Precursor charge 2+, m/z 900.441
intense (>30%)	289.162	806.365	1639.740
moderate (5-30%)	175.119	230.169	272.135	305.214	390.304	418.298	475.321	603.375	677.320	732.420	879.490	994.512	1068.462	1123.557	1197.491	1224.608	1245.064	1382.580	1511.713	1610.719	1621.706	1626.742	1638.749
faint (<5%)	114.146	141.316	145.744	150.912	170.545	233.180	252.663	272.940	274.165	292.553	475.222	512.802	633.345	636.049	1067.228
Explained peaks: y1 = 175.119, y2 = 289.162, y4 = 475.222, y6 = 677.320, y7 = 806.365, y9 = 1068.462, y10 = 1197.491, y12 = 1382.580, b1 = 418.298, b2 = 475.321, b3 = 603.375, b4 = 732.420, b5 = 879.490, b6 = 994.512, b7 = 1123.557, b8 = 1224.608, b11 = 1511.713, y2-NH3 = 272.135, a1 = 390.304, tag ion = 305.214
Top candidate: [TMTpro]-LGQEFDETTADNR, probability 0.99
Modifications: a TMTpro tag on the N-terminus
Backbone bonds with an ion: 11 of 12
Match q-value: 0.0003
From protein: Myelin P2 protein (Pmp2, P24526)
Species: Mus musculus
Observed mass: 1798.867 Da

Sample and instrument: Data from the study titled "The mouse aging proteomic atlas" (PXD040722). The origin of the sample is Mus musculus. Sample details: strain: C57BL/6J; genotype: wild type; mixed in run: ages 6, 15, 24 and 30 months. The protein sample was treated with trypsin for digestion. Mass spectrometer used: Orbitrap Fusion Lumos.